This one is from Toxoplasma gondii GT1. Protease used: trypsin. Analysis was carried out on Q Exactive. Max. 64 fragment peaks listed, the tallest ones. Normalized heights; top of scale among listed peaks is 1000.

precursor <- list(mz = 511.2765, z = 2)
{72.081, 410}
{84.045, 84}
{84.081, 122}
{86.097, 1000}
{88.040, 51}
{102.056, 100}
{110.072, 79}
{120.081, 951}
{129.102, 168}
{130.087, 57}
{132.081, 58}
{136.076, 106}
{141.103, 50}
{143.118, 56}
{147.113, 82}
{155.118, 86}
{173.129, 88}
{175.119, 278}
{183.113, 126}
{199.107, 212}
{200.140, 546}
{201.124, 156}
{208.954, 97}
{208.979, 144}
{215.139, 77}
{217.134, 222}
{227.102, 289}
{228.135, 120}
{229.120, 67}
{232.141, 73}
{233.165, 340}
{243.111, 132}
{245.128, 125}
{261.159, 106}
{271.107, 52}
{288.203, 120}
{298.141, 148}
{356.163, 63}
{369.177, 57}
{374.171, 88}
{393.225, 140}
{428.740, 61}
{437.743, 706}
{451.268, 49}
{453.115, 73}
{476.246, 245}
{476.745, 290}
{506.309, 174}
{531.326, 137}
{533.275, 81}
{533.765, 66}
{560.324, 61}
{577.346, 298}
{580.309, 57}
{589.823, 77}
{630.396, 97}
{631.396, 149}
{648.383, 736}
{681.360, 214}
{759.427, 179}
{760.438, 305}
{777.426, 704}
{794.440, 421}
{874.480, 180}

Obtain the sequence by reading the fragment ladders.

Precursor record: m/z 511.2765 | charge 2+ | neutral mass 1020.538 Da.

y ions: C-terminus first, starting mass water plus a proton (19.018):
y1 175.119: +156.101 = R
y3 393.225: +218.106 = a gap, perhaps A + F
y4 506.309: +113.084 = L/I
y5 577.346: +71.037 = A
y6 648.383: +71.037 = A
y7 777.426: +129.043 = E
y8 874.480: +97.054 = P
What is left from the last y ion to MH+: 147.07 = F

b series, read from the N-terminus, beginning at a proton (1.007):
b2 245.128: +244.121 = a gap, perhaps F + P, or L/I + M
b3 374.171: +129.043 = E

The steps fix FPEAAL[218.106]R, where a mass stands for residues that they leave open. Mass does not tell L from I, so L stands for either.

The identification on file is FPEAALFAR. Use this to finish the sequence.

218.106: FA, 218.106 by calculation
The whole peptide comes to 1020.539 Da, against 1020.538 measured.

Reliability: 99%
Peak assignments:
  84.045 imm E-H2O
  86.097 imm L/I
  102.056 imm E
  120.081 imm F
  175.119 y1
  199.107 int(PE-CO)
  217.134 a2
  227.102 int(PE)
  233.165 int(LF-CO)
  245.128 b2
  261.159 int(LF)
  298.141 int(PEA)
  356.163 b3-H2O
  369.177 int(PEAA)
  374.171 b3
  393.225 y3
  428.740 y8-H2O++
  437.743 y8++
  506.309 y4
  560.324 y5-NH3
  577.346 y5
  648.383 y6
  777.426 y7
  874.480 y8